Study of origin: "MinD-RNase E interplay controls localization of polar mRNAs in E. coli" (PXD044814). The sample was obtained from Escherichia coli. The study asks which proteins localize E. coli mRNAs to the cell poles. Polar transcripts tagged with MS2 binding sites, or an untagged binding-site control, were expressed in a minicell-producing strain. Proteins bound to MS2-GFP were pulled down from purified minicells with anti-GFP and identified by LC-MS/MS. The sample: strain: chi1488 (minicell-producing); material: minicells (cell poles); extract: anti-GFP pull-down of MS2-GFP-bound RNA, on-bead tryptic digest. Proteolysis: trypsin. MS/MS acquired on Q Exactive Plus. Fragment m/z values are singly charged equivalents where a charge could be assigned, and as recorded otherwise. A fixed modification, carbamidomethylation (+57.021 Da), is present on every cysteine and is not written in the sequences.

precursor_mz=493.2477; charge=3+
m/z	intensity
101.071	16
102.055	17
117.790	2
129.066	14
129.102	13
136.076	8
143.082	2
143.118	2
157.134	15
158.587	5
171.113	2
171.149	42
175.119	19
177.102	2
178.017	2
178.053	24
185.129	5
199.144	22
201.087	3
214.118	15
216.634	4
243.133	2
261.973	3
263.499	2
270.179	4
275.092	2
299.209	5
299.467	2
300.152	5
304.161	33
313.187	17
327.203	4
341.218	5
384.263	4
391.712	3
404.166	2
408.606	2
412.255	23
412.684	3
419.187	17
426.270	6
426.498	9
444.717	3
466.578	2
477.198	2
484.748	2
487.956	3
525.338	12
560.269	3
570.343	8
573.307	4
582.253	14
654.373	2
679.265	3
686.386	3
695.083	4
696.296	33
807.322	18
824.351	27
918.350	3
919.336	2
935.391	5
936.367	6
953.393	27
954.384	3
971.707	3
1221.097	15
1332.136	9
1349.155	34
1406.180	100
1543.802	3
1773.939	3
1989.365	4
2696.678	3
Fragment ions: 175.12 (y1 +R); 304.16 (y2 +E); 419.19 (y3 +D); 582.25 (y4 +Y); 696.30 (y5 +N); 824.35 (y6 +Q); 412.68 (y6++); 953.39 (y7 +E); 477.20 (y7++); 199.14 (b2 +VV); 270.18 (b3 +A); 341.22 (b4 +A); 412.26 (b5 +A); 525.34 (b6 +I); 654.37 (b7 +E); 679.27 (y5-NH3); 807.32 (y6-NH3); 404.17 (y6-NH3++); 935.39 (y7-H2O); 936.37 (y7-NH3); 171.15 (a2); 384.26 (a5); 143.08 (internal AA); 143.12 (internal VA-CO); 157.13 (internal AI-CO); 171.11 (internal VA); 185.13 (internal AI); 214.12 (internal AAA); 243.13 (internal IE); 313.19 (internal VAAA); 327.20 (internal AAAI); 101.07 (imm. Q); 102.06 (imm. E); 136.08 (imm. Y)
Proposed peptide: VVAAAIEQNYDER
Confidence: confident
Theoretical neutral mass: 1476.7209 Da
Share of listed intensity explained: 57%
Backbone bonds with an ion: 11 of 12
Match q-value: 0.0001
Protein: Proline--tRNA ligase (proS, Q8X8W2)
Taxon: Escherichia coli